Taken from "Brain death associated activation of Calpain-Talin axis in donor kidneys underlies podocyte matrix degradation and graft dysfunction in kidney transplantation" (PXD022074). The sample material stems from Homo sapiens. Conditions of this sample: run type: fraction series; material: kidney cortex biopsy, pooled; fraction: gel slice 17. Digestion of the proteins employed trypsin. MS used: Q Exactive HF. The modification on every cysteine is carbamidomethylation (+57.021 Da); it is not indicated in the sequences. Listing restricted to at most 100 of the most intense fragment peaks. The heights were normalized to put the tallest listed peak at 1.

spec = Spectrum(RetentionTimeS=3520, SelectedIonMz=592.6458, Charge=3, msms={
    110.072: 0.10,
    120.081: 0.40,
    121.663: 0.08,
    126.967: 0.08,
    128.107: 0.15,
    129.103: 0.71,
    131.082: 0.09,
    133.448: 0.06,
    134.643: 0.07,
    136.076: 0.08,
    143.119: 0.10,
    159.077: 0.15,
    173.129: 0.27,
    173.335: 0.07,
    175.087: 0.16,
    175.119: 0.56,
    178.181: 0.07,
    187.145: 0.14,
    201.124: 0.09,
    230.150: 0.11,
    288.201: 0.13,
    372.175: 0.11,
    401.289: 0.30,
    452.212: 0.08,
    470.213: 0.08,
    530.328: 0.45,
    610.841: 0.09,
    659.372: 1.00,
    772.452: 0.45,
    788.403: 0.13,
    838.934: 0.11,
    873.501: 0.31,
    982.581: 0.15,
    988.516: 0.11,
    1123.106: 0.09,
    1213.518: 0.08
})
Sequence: VTKEQW[+15.9949]DTIEELIR (70%)
Measured neutral mass: 1774.916 Da
Peak identities:
* 659.372 = y_5
* 175.119 = y_1
* 772.452 = y_6
* 530.328 = y_4
* 873.501 = y_7
* 401.289 = y_3
* 173.129 = a_2
* 788.403 = b_6
* 288.201 = y_2
* 988.516 = y_8
* 230.150 = int TK
* 372.175 = int IEE
* 838.934 = y_13(2+)
* 201.124 = b_2
* 452.212 = b_7(2+)